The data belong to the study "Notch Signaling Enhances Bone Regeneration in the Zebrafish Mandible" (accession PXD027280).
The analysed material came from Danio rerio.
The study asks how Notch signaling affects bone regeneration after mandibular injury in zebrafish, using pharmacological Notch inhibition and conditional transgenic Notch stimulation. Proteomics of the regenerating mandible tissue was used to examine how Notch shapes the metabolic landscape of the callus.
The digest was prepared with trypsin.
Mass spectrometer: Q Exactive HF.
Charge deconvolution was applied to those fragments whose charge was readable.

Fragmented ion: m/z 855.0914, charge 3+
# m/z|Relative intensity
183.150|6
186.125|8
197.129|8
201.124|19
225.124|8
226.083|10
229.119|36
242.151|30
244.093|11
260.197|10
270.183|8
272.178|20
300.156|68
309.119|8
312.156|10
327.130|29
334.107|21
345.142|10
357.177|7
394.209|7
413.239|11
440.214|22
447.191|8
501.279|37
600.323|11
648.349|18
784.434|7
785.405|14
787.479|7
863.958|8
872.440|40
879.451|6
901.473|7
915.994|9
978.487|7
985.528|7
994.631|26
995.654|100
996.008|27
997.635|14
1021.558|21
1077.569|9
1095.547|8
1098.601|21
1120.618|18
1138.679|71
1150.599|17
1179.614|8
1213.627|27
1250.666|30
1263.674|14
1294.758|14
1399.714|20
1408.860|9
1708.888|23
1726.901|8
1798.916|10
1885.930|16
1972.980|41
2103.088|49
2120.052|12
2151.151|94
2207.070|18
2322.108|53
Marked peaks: y4 at 501.28, y5 +F at 648.35, y6 +H at 785.41, y7 +S at 872.44, y8 +L at 985.53, y9 +L at 1098.60, y10 +D at 1213.63, y11 +W at 1399.71, y15 at 1798.92, y16 +S at 1885.93, y17 +S at 1972.98, y18 +F at 2120.05, y19 +S at 2207.07, y20 +D at 2322.11, b2 +LQ at 242.15, b3 +D at 357.18, y17-NH3++ at 978.49, y19-NH3++ at 1095.55, b2-NH3 at 225.12
Leading candidate: LQDSFSSGQTLWDLLSHFPQTR
Confidence: firm
Mass error: +0.8 ppm | Matched intensity: 29% | Cleavages seen: 14 of 21 | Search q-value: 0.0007 | Neutral mass: 2562.252 Da | Residues whose order the peaks leave open: L1-Q2, G8-L11, P19-R22